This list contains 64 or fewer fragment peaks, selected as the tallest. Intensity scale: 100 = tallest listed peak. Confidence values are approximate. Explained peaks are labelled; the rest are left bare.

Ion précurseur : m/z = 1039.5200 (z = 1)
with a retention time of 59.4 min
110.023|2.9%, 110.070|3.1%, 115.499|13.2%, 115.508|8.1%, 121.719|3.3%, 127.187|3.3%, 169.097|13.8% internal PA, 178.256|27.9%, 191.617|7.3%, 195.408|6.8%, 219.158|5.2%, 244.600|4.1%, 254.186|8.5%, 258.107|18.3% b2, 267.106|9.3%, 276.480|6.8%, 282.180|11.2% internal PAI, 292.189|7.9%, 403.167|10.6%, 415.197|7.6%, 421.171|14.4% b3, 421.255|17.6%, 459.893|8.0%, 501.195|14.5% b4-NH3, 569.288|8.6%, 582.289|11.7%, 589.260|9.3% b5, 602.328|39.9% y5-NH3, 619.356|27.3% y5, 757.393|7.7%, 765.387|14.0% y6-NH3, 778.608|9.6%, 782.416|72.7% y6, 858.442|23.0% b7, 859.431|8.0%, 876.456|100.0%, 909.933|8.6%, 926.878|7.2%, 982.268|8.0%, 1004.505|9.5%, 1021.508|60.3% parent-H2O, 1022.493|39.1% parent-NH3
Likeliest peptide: QEYPAIRY
Confidence: secure
Modifications: none
Molecular formula: C48H70N12O14
Monoisotopic mass: 1038.5134 Da
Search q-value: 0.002
Protein match: Syntaxin-binding protein 2 (STXBP2, Q15833)
Location: 184-191
Species: Homo sapiens
Measured neutral mass: 1038.513 Da

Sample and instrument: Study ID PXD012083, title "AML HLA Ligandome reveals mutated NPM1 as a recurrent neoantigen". The sample is from Homo sapiens. Sample details: clinical group: acute myeloid leukemia; extract: HLA-bound peptides (immunoprecipitation). No enzymatic digestion preceded the measurement of these peptides. Tandem mass spectra were obtained by HCD.